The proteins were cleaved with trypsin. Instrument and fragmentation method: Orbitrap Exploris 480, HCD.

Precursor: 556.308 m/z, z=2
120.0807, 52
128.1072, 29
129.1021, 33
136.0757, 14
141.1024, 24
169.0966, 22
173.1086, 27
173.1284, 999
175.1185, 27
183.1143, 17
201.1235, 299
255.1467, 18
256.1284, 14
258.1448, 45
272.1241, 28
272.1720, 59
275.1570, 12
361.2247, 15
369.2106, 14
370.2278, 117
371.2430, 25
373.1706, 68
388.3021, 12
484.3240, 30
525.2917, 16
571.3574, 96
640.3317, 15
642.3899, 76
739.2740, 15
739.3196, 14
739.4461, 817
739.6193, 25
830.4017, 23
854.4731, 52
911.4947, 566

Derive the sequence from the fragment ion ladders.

The precursor is at m/z 556.308, its charge is 2+, and its neutral mass is 1110.601 Da.

Beginning at water plus a proton (19.018), read the y ions from the C-terminus:
y1 175.1185: +156.1007 = R
y2 272.1720: +97.0535 = P
y3 371.2430: +99.0710 = V
y4 484.3240: +113.0810 = L/I
y5 571.3574: +87.0334 = S
y6 642.3899: +71.0325 = A
y7 739.4461: +97.0562 = P
y8 854.4731: +115.0270 = D
y9 911.4947: +57.0216 = G
Difference between MH+ and the last y ion: 200.11 = a mass that would fit L/I + S, or T + V

b series, N-terminal end first, starting from the mass of a proton (1.007):
b2 201.1235: +200.1162 = a mass that would fit L/I + S, or T + V
b3 258.1448: +57.0213 = G
b4 373.1706: +115.0258 = D

Together the steps give [200.1162 Da]GDPASLVPR, with each open stretch written as its mass. L stands for leucine or isoleucine, which have the same mass.

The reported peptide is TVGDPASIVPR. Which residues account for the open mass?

Gap 200.1162 -> TV (200.116)
Total: 1110.603 Da calculated, 1110.601 Da from the precursor.

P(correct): 99%
Peak labels: 141.10 (internal PA-CO), 169.10 (internal PA), 173.13 (a2+), 175.12 (y1+), 183.11 (b2-H2O+), 201.12 (b2+), 255.15 (y2-NH3+), 256.13 (internal PAS), 258.14 (b3+), 272.12 (internal VGD), 272.17 (y2+), 361.22 (y7-H2O++), 369.21 (internal PASI), 370.23 (y7++), 371.24 (y3+), 373.17 (b4+), 484.32 (y4+), 571.36 (y5+), 642.39 (y6+), 739.45 (y7+), 854.47 (y8+), 911.49 (y9+)